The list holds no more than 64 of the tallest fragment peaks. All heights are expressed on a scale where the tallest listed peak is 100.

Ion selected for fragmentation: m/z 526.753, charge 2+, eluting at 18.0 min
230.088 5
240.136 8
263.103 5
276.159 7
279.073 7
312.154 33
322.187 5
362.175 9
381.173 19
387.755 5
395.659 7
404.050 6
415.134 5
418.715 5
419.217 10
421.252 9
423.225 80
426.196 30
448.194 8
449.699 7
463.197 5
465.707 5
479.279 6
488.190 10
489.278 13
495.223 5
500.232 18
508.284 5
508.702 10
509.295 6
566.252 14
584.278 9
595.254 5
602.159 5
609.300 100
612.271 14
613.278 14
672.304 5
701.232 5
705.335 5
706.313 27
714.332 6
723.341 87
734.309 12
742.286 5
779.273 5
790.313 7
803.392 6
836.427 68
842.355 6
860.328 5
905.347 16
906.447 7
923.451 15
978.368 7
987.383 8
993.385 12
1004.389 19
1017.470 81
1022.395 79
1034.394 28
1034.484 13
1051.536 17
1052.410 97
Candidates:
1) ESLNWFEK (99%)
Modified residues: none; Bond coverage: 6 of 7; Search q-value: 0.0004; Protein: uroporphyrinogen-III C-methyltransferase (Amuc_0896, B2UQJ4); Protein's organism: Akkermansia muciniphila; Order not shown by the fragments: E7-K8
Fragment assignments: 276.159 y2, 312.154 b3-18, 362.175 y5^2+, 418.715 y6^2+, 423.225 y3, 426.196 b4-18, 448.194 int. NWF, 463.197 int. WFE, 609.300 y4, 612.271 b5-18, 705.335 y5-18, 706.313 y5-17, 723.341 y5, 836.427 y6, 906.447 y7-17, 923.451 y7

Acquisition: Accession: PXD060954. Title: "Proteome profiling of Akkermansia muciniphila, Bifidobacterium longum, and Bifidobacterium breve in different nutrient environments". Species of origin: Akkermansia muciniphila ATCC BAA-835. Sample details: strain: ATCC BAA-835; treatment: monoculture; medium: BHI base medium; material: cell pellet; time: 24 h. Enzyme: trypsin. Measurements were performed with timsTOF Pro as the instrument.